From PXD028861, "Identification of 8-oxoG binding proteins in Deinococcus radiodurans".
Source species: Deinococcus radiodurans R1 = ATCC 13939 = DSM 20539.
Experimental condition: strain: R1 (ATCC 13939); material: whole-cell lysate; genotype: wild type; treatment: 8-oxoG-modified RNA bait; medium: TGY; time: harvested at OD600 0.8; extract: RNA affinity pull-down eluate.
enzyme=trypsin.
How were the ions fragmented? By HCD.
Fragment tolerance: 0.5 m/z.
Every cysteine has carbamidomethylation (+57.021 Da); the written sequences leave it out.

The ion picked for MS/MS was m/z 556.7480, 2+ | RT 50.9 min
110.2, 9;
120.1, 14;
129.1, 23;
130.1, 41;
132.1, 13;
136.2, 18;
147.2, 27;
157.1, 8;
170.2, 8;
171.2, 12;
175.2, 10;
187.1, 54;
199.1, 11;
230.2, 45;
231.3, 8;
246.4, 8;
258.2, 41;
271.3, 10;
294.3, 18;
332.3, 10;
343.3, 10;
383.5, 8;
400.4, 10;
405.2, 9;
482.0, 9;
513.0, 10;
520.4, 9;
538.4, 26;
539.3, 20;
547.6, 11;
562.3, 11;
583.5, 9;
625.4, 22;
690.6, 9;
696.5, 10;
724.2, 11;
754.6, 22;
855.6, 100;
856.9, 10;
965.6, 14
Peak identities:
y1	147.2
y2	294.3
y4	538.4
y5	625.4
y7	855.6
b2	258.2
y1-H2O	129.1
y1-NH3	130.1
y4-H2O	520.4
a2	230.2
immonium F	120.1
Assignment: AWTESDEFK
ID confidence: 99%
Next best: n/a
Elemental formula: C50H69N11O18
Error: -0.7 ppm
Explained intensity: 50%
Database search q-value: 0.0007
Protein match: ABM domain-containing protein (DR_0446, Q9RX69)
Species: Deinococcus radiodurans